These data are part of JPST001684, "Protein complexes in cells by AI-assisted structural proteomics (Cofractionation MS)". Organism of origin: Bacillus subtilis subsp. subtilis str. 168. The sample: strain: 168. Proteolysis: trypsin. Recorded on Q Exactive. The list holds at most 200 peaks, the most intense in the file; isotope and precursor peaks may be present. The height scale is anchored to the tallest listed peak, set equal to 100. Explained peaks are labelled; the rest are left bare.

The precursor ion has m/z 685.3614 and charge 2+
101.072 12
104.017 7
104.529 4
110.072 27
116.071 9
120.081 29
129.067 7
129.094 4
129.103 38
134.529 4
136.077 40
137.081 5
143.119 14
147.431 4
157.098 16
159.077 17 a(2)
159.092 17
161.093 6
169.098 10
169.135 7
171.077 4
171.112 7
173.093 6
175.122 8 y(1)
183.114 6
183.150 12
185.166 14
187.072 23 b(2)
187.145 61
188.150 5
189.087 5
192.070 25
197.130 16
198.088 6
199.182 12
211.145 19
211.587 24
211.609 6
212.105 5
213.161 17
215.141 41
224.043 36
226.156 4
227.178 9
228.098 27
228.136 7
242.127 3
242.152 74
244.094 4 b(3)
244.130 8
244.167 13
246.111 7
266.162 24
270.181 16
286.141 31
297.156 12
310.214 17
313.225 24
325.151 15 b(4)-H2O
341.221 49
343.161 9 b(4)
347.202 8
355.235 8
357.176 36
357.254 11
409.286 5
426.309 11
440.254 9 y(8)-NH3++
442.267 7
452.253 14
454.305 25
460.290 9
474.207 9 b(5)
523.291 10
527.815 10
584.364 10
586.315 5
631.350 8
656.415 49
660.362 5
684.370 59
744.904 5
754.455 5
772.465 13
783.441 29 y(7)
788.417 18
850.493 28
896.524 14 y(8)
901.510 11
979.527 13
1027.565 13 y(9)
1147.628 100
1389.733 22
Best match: EGGVMIVPLSPDR 90%
Modifications: none
Elemental formula: C59H100N16O19S
Precursor error: +0.8 ppm
Explained intensity: 9%
Bonds covered: 6 of 12
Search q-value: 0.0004
From protein: Uncharacterized aromatic compound monooxygenase YhjG (yhjG, O07561)